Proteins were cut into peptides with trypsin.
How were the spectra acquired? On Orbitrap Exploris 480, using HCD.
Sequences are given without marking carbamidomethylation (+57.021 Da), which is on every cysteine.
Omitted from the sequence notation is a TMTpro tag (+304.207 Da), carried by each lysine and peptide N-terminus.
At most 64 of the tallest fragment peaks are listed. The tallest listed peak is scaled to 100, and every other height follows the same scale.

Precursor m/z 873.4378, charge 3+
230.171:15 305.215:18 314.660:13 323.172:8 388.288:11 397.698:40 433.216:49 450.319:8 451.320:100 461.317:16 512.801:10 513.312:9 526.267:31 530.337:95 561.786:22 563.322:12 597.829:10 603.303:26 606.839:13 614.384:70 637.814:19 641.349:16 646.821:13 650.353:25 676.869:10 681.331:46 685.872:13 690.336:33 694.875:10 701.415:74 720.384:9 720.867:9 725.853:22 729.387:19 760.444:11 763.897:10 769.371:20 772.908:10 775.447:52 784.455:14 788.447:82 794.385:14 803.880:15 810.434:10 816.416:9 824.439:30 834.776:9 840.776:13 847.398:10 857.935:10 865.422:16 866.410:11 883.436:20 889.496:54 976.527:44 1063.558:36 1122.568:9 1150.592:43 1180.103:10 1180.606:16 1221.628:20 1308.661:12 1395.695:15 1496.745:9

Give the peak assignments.
m/z 451.32: y1
m/z 614.38: y2
m/z 701.42: y3
m/z 788.45: y4
m/z 889.50: y5
m/z 976.53: y6
m/z 1063.56: y7
m/z 1150.59: y8
m/z 1221.63: y9
m/z 1308.66: y10
m/z 1395.70: y11
m/z 1496.75: y12
m/z 461.32: b1
m/z 314.66: b2 2+
m/z 883.44: b5
m/z 526.27: b7 2+
m/z 1122.57: b8
m/z 561.79: b8 2+
m/z 530.34: b2-H3PO4
m/z 794.39: b4-H2O
m/z 397.70: b4-H2O 2+
m/z 866.41: b5-NH3
m/z 433.22: b5-H2O 2+
m/z 512.80: b8-H3PO4 2+
m/z 563.32: b9-H3PO4 2+
m/z 603.30: b9-H2O 2+
m/z 606.84: b10-H3PO4 2+
m/z 646.82: b10-H2O 2+
m/z 650.35: b11-H3PO4 2+
m/z 690.34: b11-H2O 2+
m/z 685.87: b12-H3PO4 2+
m/z 725.85: b12-H2O 2+
m/z 729.39: b13-H3PO4 2+
m/z 769.37: b13-H2O 2+
m/z 772.91: b14-H3PO4 2+
m/z 816.42: b15-H3PO4 2+
m/z 840.78: precursor-H3PO4 3+
m/z 305.22: intact tag

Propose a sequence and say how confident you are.
RS[Phospho]PSAPAATSSASSSTSSYK
Probability correct: 0.98
Runners-up: none